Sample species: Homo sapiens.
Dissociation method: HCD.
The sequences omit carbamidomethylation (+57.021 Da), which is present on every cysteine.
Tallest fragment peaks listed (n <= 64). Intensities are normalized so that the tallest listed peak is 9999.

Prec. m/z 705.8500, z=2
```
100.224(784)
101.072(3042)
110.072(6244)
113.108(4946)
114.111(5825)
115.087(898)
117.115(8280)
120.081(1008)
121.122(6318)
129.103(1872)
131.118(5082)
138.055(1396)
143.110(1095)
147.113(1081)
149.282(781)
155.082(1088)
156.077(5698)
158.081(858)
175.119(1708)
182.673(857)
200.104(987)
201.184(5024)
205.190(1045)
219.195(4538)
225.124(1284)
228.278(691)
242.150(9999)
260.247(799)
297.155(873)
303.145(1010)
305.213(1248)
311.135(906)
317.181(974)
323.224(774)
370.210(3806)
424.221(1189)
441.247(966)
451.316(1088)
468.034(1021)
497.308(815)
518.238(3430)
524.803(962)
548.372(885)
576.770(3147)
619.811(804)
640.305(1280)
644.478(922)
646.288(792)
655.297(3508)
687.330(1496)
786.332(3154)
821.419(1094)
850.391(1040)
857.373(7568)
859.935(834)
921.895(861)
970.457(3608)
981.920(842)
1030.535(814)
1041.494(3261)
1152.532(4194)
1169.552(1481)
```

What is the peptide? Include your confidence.
- LQQAIAMHSQFH [99%]

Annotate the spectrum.
242.150: b2 | 857.373: y7 | 110.072: immonium H | 156.077: y1 | 1152.532: y10-NH3 | 370.210: b3 | 970.457: y8 | 655.297: y5 | 518.238: y4 | 1041.494: y9 | 786.332: y6 | 576.770: y10-NH3(2+) | 101.072: immonium Q | 1169.552: y10 | 225.124: b2-NH3 | 640.305: y11-H2O(2+) | 424.221: b4-NH3 | 303.145: y2 | 120.081: immonium F | 200.104: int. QA | 441.247: b4

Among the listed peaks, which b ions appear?
b2, b3 and b4.

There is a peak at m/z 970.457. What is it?
For m/z 970.457, the assignment is y8: the last 8 residues (IAMHSQFH), charge 1+.

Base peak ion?
The m/z 242.150 peak is b2, meaning the first 2 residues (LQ), charge 1+.

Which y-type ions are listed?
y1, y2, y4, y5, y6, y7, y8, y9 and y10.